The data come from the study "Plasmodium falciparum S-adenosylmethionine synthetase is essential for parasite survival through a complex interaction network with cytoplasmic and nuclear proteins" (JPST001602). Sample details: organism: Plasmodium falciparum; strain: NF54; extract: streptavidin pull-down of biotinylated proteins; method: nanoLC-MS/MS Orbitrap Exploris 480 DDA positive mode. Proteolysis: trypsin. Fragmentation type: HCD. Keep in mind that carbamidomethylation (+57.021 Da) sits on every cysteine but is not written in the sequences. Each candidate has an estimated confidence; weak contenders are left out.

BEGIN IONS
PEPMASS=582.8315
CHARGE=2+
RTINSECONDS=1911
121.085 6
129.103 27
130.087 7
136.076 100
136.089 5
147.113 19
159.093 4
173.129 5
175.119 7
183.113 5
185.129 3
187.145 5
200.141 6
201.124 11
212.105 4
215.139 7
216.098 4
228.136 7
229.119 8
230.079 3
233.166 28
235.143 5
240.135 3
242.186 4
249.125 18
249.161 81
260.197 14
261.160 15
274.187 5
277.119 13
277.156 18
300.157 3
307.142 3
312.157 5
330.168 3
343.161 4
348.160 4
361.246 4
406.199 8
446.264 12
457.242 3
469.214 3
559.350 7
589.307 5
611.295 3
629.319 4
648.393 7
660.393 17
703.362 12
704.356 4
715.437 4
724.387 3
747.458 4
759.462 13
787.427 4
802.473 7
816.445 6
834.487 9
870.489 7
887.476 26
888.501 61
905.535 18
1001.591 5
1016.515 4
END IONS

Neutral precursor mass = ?
The m/z less the proton mass (1.00728), all multiplied by 2, is 1163.648 Da.

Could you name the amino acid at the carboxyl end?
Lysine, symbol K.

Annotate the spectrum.
147.113: y_1 +K
260.197: y_2 +I
446.264: y_4 +GE
559.350: y_5 +L
660.393: y_6 +T
759.462: y_7 +V
888.501: y_8 +E
1001.591: y_9 +I
277.156: b_2 +YI
406.199: b_3 +E
129.103: y_1-H2O
130.087: y_1-NH3
242.186: y_2-H2O
870.489: y_8-H2O
249.161: a_2
173.129: internal VT-CO
183.113: internal VT-H2O
187.145: internal TL-CO
201.124: internal VT
215.139: internal TL
229.119: internal EV
300.157: internal LGE
312.157: internal EVT-H2O
330.168: internal EVT
136.076: immonium Y

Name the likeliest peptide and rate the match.
  YIEVTLGEIK (high)

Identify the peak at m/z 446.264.
m/z 446.264 corresponds to y_4, i.e. the last 4 residues (GEIK), charge 1+.

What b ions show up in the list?
b2 and b3.

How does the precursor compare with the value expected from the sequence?
From the calculated m/z, 582.8292, an error of +4.0 ppm follows.

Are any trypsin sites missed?
None present.